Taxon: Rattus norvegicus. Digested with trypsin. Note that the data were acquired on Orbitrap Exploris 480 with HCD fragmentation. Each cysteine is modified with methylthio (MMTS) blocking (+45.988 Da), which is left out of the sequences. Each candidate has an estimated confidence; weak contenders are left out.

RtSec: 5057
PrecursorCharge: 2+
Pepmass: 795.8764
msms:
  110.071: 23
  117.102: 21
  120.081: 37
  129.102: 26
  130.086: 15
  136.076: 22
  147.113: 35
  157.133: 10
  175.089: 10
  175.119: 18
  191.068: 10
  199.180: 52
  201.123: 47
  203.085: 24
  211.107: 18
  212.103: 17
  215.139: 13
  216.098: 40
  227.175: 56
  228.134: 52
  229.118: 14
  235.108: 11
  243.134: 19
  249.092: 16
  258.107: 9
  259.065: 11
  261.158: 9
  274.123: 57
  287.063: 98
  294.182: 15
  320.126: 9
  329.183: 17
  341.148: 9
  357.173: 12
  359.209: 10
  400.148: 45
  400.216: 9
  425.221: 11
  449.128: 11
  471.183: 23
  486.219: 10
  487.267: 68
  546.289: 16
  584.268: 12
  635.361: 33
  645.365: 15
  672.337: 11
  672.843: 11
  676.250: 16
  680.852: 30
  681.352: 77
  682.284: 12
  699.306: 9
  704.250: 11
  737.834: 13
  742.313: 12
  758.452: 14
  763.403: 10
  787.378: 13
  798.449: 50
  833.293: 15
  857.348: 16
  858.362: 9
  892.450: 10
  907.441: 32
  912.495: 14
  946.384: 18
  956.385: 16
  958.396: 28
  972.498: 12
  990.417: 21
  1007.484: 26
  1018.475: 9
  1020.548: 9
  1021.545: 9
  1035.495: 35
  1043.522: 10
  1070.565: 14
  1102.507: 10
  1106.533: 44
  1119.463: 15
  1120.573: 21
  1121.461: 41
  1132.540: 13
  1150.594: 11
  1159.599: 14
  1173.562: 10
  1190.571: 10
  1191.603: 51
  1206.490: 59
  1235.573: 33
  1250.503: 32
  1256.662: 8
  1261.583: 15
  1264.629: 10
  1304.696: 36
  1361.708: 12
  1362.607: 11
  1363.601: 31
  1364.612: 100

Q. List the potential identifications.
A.
#1 CHLAIDEQPLMFK (prob. 0.99)

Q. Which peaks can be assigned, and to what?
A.
110.071	imm(H)
120.081	imm(F)
129.102	y1-H2O+
130.086	y1-NH3+
147.113	y1+
259.065	a2+
287.063	b2+
294.182	y2+
341.148	b6-H2O++
400.148	b3+
425.221	y3+
471.183	b4+
486.219	IDEQ internal
584.268	b5+
635.361	y5+
699.306	b6+
892.450	y7+
956.385	b8+
1007.484	y8+
1120.573	y9+
1191.603	y10+
1304.696	y11+

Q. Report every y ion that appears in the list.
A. y1, y2, y3, y5, y7, y8, y9, y10 and y11.

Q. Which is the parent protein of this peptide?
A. LIM and senescent cell antigen-like-containing domain protein (Lims2, A0A0G2KAE1), residues 143 to 155.

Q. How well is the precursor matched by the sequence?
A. The m/z should be 795.8775 in theory, so the error is -1.4 ppm.

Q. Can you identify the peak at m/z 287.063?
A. Identity of m/z 287.063: b2+ - the first 2 residues (CH), charge 1+.